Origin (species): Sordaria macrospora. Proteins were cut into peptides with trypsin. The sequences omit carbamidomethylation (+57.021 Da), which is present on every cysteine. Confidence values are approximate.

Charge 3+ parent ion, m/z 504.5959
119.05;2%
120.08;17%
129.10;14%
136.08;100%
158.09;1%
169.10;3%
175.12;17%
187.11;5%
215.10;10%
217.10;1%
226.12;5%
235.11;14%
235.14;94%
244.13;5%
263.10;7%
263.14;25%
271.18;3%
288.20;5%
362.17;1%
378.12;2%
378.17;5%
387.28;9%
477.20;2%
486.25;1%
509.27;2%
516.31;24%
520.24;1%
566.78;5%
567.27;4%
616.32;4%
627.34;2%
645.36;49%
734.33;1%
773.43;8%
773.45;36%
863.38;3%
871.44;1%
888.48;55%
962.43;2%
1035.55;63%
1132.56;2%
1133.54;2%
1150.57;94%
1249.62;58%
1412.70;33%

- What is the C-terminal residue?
  Arginine (R).

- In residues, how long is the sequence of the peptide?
  The peptide has 12 residues.

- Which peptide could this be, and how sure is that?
  VYVDFDKEEVIR, probability 99%

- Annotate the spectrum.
  immonium F at 120.08 | immonium Y at 136.08 | y1-NH3 at 158.09 | y1 at 175.12 | internal-VD-CO at 187.11 | internal-VD at 215.10 | internal-DF-CO at 235.11 | a2 at 235.14 | internal-DK at 244.13 | internal-DF at 263.10 | b2 at 263.14 | y2-NH3 at 271.18 | y2 at 288.20 | internal-VDF at 362.17 | internal-VDFD at 477.20 | internal-KEEV at 486.25 | y8-H2O++ at 509.27 | y4 at 516.31 | internal-FDKE at 520.24 | y9-H2O++ at 566.78 | y9-NH3++ at 567.27 | y10-H2O++ at 616.32 | y5-H2O at 627.34 | y5 at 645.36 | y6 at 773.45 | y7 at 888.48 | y8 at 1035.55 | y9-H2O at 1132.56 | y9-NH3 at 1133.54 | y9 at 1150.57 | y11 at 1412.70